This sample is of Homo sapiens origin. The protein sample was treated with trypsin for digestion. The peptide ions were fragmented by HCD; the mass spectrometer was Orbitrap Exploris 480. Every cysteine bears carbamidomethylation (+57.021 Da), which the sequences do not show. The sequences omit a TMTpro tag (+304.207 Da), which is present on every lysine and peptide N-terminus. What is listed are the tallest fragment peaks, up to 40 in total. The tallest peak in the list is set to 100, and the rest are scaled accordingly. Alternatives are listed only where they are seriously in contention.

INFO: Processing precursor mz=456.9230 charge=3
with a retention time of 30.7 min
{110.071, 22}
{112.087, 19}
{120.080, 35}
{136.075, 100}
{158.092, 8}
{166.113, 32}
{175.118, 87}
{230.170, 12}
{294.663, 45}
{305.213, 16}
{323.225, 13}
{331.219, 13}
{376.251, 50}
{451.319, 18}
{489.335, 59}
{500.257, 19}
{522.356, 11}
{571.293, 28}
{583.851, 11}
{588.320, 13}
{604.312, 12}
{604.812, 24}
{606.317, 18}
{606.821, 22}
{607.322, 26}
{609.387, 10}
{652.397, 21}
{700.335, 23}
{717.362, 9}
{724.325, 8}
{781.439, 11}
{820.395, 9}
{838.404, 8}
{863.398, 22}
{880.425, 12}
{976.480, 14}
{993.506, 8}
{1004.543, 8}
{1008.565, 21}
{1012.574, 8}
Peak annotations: {"immonium Y": 136.075, "y1": 175.118, "b2": 489.335, "b1": 376.251, "y5^2+": 294.663, "y2^2+": 166.113, "y5-17": 571.293, "y6-17": 700.335, "y7-17": 863.398, "b3": 652.397, "immonium R-17": 112.087, "y4-17": 500.257, "tag ion": 305.213, "y8-17": 976.480, "y5": 588.320, "y2": 331.219, "y7": 880.425, "b4": 781.439, "y6": 717.362, "y8": 993.506, "y1-17": 158.092}
First choice: ALYEAGERR
Match probability: 99%
PTMs: only the fixed ones
Elemental formula: C53[13C]7H98N16[15N]2O18
Theoretical neutral mass: 1367.7482 Da
Precursor mass error: -0.8 ppm
Matched intensity: 67%
From protein: Annexin A1 (ANXA1, P04083)
Species: Homo sapiens
Measured neutral mass: 1367.747 Da